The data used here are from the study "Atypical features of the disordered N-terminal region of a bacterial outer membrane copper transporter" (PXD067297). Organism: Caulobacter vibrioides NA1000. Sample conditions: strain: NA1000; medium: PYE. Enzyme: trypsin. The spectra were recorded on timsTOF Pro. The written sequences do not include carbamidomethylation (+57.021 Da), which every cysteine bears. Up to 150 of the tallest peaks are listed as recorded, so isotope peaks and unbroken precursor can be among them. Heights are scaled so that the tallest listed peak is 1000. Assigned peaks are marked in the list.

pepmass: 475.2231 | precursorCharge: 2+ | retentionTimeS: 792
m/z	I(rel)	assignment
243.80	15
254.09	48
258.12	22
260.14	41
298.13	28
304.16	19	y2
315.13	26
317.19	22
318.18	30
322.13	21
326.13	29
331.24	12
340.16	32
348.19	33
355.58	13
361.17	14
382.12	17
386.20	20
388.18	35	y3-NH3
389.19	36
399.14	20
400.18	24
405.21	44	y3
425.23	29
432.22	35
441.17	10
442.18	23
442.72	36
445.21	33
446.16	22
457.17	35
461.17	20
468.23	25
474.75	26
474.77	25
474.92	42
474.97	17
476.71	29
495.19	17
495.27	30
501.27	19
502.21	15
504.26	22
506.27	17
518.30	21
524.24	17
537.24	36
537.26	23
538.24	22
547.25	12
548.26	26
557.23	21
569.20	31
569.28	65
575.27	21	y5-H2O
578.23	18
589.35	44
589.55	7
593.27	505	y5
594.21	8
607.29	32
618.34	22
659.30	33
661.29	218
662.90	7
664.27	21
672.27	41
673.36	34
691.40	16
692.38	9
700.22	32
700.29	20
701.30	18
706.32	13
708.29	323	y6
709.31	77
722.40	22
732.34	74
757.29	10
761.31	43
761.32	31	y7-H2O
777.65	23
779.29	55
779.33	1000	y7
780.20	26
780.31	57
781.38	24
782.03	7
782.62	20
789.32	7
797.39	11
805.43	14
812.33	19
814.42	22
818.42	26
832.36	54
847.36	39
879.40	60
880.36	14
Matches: {"AVADGMTER": "99%"}
Mods: none
Monoisotopic mass: 948.4335 Da
Explained intensity: 43%
Backbone bonds with an ion: 5 of 8
Protein match: Acetylspermidine deacetylase (CCNA_02153, A0A0H3CB98)